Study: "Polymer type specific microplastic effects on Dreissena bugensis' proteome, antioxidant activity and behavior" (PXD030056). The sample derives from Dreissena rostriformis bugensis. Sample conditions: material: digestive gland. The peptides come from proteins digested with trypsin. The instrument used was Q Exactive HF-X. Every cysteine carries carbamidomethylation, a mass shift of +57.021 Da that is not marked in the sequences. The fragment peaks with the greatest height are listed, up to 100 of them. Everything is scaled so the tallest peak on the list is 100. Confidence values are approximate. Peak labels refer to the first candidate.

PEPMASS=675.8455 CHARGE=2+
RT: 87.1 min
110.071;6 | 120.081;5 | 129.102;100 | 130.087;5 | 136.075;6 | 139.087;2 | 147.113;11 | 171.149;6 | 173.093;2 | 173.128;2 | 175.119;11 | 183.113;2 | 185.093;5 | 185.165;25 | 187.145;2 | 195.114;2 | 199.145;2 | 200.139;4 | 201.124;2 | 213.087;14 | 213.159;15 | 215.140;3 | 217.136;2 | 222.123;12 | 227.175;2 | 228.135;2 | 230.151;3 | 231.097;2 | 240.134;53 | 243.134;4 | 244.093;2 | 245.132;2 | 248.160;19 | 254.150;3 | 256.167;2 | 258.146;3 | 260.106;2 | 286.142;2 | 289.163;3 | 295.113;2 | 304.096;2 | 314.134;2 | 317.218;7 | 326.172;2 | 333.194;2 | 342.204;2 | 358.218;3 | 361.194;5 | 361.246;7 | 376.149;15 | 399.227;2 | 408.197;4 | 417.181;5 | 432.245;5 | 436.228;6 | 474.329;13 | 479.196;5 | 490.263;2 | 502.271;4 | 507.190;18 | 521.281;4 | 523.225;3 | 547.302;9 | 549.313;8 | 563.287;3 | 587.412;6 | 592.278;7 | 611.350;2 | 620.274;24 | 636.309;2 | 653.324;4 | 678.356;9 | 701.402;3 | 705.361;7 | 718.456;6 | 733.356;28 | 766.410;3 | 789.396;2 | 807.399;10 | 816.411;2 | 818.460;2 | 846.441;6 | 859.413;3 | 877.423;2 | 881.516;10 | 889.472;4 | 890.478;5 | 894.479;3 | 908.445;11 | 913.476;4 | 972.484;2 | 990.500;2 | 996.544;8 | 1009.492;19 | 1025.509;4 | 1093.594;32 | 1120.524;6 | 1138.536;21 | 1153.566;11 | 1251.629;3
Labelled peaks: 175.119 = y_1; 289.163 = y_2; 436.228 = y_3; 549.313 = y_4; 678.356 = y_5; 807.399 = y_6; 908.445 = y_7; 1009.492 = y_8; 1138.536 = y_9; 1251.629 = y_10; 213.159 = b_2; 342.204 = b_3; 1120.524 = y_9-18; 185.165 = a_2; 120.081 = immonium F
Best candidate: VLETTEEIFNR
Probability correct: 99%
Modifications: none; Chemical formula: C59H95N15O21; Mass error: -4.6 ppm; Explained intensity: 20%; Neutral mass: 1349.676 Da; Order not fixed by the main ion series: none
Probable co-eluting peptide: VVGAMQLYSVER (2+), giving 199.145 = b_2; 256.167 = b_3; 490.263 = y_4; 653.324 = y_5; 766.410 = y_6; 1025.509 = y_8; 1153.566 = y_10